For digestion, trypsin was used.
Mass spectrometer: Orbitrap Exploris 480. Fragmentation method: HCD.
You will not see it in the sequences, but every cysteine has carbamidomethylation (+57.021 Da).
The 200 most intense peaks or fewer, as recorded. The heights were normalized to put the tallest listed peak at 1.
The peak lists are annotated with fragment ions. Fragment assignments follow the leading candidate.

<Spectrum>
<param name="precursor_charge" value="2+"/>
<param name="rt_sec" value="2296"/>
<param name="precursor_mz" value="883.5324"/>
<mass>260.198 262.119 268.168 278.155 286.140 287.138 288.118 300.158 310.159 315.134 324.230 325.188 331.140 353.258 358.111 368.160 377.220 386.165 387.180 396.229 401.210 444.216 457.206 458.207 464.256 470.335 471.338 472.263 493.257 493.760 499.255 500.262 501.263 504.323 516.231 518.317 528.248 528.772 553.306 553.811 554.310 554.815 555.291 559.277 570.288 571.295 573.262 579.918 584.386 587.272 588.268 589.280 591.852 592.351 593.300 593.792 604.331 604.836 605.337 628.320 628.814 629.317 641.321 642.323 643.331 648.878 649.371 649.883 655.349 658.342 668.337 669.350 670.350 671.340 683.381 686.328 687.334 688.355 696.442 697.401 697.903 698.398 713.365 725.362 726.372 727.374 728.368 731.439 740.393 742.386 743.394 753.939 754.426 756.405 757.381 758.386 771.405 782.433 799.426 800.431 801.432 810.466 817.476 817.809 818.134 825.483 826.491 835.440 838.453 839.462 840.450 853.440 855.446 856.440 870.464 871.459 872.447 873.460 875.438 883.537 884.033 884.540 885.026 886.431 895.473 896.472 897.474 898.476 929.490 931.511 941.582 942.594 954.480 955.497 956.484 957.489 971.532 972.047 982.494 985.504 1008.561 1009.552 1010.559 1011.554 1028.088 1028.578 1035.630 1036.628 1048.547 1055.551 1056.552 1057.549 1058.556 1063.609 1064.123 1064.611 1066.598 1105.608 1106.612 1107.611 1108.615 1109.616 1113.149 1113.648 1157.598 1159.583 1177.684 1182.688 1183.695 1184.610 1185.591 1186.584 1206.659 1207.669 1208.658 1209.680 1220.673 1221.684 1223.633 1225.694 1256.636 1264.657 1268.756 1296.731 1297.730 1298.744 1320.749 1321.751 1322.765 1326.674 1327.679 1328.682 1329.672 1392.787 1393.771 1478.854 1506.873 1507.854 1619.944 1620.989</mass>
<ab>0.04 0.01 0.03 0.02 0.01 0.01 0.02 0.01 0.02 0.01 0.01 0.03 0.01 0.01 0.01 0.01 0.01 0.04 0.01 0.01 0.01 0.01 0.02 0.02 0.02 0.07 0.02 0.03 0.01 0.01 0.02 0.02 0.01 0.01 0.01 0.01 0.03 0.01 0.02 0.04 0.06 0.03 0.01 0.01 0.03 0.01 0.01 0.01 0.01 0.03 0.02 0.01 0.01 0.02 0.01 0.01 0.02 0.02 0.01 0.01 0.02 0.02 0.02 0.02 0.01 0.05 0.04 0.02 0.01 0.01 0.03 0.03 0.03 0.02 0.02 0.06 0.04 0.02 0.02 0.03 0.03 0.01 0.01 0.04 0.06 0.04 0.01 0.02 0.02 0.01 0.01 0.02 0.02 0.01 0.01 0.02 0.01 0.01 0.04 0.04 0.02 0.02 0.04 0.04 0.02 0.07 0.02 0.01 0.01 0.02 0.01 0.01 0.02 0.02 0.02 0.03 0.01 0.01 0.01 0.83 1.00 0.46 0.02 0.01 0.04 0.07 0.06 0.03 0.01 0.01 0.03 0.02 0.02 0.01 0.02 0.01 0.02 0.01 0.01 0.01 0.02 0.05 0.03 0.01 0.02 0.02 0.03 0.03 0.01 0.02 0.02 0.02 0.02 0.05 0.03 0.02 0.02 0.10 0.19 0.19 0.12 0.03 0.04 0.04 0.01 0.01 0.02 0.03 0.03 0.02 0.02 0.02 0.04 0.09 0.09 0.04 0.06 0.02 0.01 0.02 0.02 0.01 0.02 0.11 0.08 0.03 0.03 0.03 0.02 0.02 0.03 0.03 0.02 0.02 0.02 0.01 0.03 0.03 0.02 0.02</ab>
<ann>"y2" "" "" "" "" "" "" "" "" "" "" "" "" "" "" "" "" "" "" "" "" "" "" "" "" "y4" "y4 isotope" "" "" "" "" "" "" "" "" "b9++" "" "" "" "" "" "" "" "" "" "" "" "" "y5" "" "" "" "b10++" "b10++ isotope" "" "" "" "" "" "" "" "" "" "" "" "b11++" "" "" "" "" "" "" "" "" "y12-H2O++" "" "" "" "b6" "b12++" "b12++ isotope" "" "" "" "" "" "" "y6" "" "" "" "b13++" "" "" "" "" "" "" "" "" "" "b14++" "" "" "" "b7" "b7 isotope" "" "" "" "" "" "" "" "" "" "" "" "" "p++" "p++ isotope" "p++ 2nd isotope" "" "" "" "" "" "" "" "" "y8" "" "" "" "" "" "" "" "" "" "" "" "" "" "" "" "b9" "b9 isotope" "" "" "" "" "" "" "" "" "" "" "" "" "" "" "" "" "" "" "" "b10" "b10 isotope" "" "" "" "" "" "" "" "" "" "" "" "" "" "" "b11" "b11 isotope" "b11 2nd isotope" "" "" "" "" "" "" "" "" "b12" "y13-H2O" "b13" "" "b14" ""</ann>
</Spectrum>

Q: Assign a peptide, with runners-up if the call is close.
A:
- LRLELAEPLFNPLLK	99%
Looks chimeric with: LGETDAVIAGGAEAAITPLGLGGFSVMK, charge 3, m/z 882.47; its peaks: y2 278.155, b3 300.158, y3 377.220, y4 464.256, b5 516.231, b6 587.272, y7 725.362, b8 799.426, y8 838.453, y9 895.473, y10 1008.561, y11 1105.608, y12 1206.659